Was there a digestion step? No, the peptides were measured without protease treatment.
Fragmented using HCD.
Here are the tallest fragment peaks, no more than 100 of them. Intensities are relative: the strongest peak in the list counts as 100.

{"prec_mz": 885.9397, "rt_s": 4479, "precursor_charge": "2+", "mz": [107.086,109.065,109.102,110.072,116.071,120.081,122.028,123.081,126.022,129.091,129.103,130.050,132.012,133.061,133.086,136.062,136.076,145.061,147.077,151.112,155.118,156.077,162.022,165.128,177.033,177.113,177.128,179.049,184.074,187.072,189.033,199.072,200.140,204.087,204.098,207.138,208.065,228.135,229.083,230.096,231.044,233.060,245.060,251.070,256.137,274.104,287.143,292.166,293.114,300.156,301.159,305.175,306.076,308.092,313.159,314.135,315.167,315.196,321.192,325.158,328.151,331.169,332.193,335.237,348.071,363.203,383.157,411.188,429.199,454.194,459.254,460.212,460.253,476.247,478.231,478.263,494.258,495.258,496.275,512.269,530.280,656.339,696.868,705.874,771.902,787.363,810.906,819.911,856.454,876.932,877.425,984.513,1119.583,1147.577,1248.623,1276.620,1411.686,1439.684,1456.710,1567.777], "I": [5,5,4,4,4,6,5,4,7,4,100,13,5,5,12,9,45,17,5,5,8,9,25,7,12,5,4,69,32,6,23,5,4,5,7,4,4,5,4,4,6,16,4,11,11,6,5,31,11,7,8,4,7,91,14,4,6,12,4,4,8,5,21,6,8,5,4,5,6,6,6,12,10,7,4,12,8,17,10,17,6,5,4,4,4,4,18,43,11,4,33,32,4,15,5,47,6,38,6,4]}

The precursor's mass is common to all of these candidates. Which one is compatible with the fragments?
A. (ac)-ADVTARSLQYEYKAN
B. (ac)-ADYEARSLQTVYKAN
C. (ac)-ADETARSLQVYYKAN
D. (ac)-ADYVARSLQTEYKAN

Option: A; peptide: (ac)-ADVTARSLQYEYKAN. b and y ions matched to peaks: 17 for A, 11 for B, 10 for C and 11 for D.

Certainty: 99%
Explained peaks:
133.06: y1
136.08: imm Y
187.07: y2-17
204.10: y2
229.08: b2
300.16: a3
315.17: y3-17
328.15: b3
332.19: y3
363.20: int YKA
411.19: b4-18
429.20: b4
478.23: y4-17
495.26: y4
656.34: b6
771.90: y13^2
787.36: y6
810.91: b14-18^2
819.91: b14^2
856.45: b8
876.93: p-18^2
877.43: p-17^2
984.51: b9
1119.58: a10
1147.58: b10
1248.62: a11
1276.62: b11
1411.69: a12
1439.68: b12
1567.78: b13